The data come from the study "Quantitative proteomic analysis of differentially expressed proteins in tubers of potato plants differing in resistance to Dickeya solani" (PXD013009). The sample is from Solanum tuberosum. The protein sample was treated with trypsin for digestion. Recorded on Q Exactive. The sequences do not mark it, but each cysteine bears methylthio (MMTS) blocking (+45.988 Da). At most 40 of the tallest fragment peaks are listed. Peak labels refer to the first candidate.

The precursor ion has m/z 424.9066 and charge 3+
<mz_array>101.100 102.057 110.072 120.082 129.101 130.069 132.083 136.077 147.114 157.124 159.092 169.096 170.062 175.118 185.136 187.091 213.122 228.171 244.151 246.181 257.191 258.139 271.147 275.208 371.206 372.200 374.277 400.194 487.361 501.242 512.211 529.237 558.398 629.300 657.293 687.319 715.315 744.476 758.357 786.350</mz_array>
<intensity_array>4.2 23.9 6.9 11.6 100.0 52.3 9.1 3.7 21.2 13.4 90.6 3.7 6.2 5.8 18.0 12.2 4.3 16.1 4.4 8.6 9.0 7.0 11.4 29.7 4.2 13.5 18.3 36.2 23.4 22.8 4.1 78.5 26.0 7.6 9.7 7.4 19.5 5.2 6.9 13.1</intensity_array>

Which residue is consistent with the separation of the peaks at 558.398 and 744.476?
For a gap of 186.078, the match is tryptophan (W), with residue mass 186.079.

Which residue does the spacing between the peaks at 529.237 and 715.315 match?
The peaks are 186.078 apart, matching tryptophan (W) with residue mass 186.079.

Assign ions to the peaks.
  102.057 E immonium
  129.101 y1-H2O
  147.114 y1
  159.092 W immonium
  228.171 int. VK
  275.208 y2
  371.206 int. WAL
  372.200 a3
  374.277 y3
  400.194 b3
  487.361 y4
  501.242 a4
  512.211 b4-NH3
  529.237 b4
  558.398 y5
  687.319 a5
  715.315 b5
  744.476 y6
  758.357 a6
  786.350 b6

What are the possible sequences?
1. RNEEWALVKK (prob. 99%)

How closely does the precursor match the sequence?
Calculated m/z 424.9068 implies an error of -0.5 ppm.

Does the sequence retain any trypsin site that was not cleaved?
Uncut after R1 and K9; total 2.

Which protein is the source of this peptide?
60S ribosomal protein L7 (KY290_032609, A0ABQ7UE78), residues 18 to 27; number of other genes with the same peptide: 1.

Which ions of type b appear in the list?
b3, b4, b5 and b6.